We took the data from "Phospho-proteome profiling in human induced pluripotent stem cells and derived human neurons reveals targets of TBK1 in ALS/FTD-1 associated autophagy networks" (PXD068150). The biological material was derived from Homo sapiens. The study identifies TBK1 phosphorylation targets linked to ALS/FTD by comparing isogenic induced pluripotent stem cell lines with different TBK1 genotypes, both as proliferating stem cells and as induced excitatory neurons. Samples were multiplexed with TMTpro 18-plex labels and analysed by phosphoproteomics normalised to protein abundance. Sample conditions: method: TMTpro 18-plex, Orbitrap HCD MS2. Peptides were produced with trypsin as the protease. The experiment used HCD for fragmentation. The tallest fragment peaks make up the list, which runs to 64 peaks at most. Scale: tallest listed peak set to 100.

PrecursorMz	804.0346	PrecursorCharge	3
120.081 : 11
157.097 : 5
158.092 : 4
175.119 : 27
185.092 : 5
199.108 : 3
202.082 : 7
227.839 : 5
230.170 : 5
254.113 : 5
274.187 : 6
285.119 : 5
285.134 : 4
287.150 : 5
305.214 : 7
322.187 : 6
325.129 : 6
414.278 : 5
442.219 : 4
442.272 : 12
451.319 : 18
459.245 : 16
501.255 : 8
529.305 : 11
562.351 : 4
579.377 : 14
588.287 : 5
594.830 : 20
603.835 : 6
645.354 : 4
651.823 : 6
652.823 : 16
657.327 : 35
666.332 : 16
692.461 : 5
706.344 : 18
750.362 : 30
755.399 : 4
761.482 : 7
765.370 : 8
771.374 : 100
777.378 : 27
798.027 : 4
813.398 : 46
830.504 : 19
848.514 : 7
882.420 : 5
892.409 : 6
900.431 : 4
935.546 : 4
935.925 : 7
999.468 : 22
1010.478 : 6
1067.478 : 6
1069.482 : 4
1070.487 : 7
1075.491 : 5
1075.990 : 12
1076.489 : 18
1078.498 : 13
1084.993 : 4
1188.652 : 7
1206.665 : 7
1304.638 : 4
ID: [TMTpro]-HSPEEDFRQS[Phospho]PQEHFR
Est. probability: 0.99
Close rivals: n/a
PTMs: a TMTpro tag on the N-terminus and phosphorylation on S10
Precursor mass error: -0.2 ppm
Matched intensity: 54%
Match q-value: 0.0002
Protein's organism: Homo sapiens
Stretches of unproven order: P3-E4, E5-D6, F7-R8, Q9-S10, P11-Q12
Ions assigned: y1 at 175.119 | y2 at 322.187 | y3 at 459.245 | y4 at 588.287 | y6 at 813.398 | b1 at 442.272 | b2 at 529.305 | b4 at 755.399 | b6 at 999.468 | b8^2 at 651.823 | y1-17 at 158.092 | y3-17 at 442.219 | y7-98 at 882.420 | y8-98 at 1010.478 | y10-98^2 at 657.327 | y14-98^2 at 892.409 | y15-98^2 at 935.925 | b10-98^2 at 750.362 | a1 at 414.278 | p-98^3 at 771.374 | p-18^3 at 798.027 | SP-28 internal at 157.097 | SP internal at 185.092 | HF internal at 285.134 | imm F at 120.081 | cleaved tag at 305.214